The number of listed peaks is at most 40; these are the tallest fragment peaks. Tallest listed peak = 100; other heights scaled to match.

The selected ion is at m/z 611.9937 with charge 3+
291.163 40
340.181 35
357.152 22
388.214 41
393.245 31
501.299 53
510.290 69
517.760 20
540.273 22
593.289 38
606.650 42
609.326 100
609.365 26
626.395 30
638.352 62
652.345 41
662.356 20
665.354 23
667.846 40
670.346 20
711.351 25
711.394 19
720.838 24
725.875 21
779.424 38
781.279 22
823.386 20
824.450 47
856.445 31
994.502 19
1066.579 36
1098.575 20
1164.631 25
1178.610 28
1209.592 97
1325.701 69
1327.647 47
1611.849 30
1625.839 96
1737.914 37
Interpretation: LSIPC[+57.0215]VLGQSGITDFVK
Confidence: likely, 75%
Lower-ranked matches: none found
Observed mass: 1832.959 Da
Labelled peaks: 609.326 = y5, 652.345 = b6-H2O, 779.424 = y7, 393.245 = y3, 1164.631 = y11, 670.346 = b6, 517.760 = y10-NH3^2+, 994.502 = y9

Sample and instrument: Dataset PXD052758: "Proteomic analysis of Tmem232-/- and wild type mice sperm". The analysed material came from Mus musculus. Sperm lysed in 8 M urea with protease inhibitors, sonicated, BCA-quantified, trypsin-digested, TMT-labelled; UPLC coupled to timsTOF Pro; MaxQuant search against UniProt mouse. Conditions of this sample: material: sperm from caudal epididymis; time: 8 weeks old; multiplexed genotypes: Tmem232 knockout and wild type. Proteolytic enzyme: trypsin. Spectra from timsTOF Pro. Charge deconvolution was applied to those fragments whose charge was readable.